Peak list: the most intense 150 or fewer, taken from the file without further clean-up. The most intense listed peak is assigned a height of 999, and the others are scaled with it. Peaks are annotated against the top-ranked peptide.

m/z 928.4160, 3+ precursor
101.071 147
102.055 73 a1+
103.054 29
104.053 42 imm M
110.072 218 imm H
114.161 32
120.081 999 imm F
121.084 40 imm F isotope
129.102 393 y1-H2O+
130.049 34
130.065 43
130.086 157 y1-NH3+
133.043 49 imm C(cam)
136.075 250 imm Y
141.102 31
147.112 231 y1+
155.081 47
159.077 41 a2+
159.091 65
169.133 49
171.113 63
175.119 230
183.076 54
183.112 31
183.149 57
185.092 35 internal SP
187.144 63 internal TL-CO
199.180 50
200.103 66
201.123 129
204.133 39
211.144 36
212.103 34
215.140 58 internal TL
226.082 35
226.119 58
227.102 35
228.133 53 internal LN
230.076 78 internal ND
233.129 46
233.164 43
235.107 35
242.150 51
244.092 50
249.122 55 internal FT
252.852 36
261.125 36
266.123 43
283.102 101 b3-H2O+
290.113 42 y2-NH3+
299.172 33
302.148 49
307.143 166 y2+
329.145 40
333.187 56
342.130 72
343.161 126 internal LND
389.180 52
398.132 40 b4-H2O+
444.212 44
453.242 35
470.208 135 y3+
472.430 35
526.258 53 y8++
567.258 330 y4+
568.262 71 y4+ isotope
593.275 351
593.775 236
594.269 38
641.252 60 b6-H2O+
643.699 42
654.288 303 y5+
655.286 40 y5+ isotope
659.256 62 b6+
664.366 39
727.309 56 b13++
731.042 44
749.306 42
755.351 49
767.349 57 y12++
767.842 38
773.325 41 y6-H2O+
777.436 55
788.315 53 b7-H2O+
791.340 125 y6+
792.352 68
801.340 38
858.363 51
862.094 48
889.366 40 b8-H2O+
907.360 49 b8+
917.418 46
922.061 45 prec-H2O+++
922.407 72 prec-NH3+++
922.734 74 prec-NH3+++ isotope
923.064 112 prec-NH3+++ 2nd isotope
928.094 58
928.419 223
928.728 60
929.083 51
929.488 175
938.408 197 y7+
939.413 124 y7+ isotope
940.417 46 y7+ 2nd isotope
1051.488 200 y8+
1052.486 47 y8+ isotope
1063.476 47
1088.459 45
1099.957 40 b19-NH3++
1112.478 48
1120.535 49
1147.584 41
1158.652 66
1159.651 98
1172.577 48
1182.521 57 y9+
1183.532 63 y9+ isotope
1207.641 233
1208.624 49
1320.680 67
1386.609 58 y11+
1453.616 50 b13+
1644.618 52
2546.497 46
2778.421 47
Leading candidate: EGNDKDFTLNDFGFMIFHSPYC[Carbamidomethyl]K via the M+1 peak [90%]
Chemical formula: C126H176N30O38S2
Matched intensity: 55%

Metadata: The sample is from Homo sapiens. The study explains cell-type-specific proliferative responses to erythropoietin through the abundance of AKT and ERK pathway proteins, combining quantitative measurements with mathematical modelling. This dataset is a label-free, proteome-wide quantification of unstimulated primary human erythroid progenitor (CFU-E) cells from three healthy donors. Copy numbers were estimated with the proteomic ruler method to parameterise the model. Recorded for this sample: strain: primary erythroid progenitor (CFU-E) cells; material: whole cell lysate; clinical group: healthy donor; treatment: unstimulated, growth factor deprived; method: label-free LC-MS/MS, Q Exactive. Cleavage enzyme: trypsin. Fragmentation method: HCD.